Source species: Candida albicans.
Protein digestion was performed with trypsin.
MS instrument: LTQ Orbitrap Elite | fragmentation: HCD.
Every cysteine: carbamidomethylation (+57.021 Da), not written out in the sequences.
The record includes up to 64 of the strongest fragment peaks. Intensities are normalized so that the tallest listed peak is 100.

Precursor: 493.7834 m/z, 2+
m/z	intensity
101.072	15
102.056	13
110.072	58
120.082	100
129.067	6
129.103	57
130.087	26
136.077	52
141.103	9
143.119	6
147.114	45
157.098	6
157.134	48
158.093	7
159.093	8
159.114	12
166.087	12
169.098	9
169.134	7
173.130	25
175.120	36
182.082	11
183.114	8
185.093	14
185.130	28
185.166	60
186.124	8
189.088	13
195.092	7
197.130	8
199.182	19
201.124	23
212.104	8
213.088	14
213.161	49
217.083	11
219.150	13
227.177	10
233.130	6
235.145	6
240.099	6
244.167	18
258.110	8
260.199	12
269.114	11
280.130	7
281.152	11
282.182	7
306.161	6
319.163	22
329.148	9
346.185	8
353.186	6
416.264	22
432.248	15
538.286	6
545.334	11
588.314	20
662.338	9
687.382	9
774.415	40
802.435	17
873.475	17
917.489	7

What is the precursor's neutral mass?
By the relation M = (m/z − 1.00728) × 2, M is 985.552 Da.

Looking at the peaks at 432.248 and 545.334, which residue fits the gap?
The spacing comes out at 113.086. That corresponds to leucine or isoleucine (L/I), residue mass 113.084.

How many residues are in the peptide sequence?
9 residues long.

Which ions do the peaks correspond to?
{"101.072": "Q immonium", "102.056": "E immonium", "129.103": "y1-H2O", "130.087": "y1-NH3", "147.114": "y1", "157.134": "a2", "185.130": "b2", "319.163": "y3", "432.248": "y4", "538.286": "b5-NH3", "545.334": "y5", "802.435": "y7", "873.475": "y8"}

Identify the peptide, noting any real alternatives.
LAEQLLGDK
Confidence: very strong

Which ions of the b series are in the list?
b2.

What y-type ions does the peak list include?
y1, y3, y4, y5, y7 and y8.

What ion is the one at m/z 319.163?
m/z: 319.163 | Ion: y3 | Description: the last 3 residues (GDK), charge 1+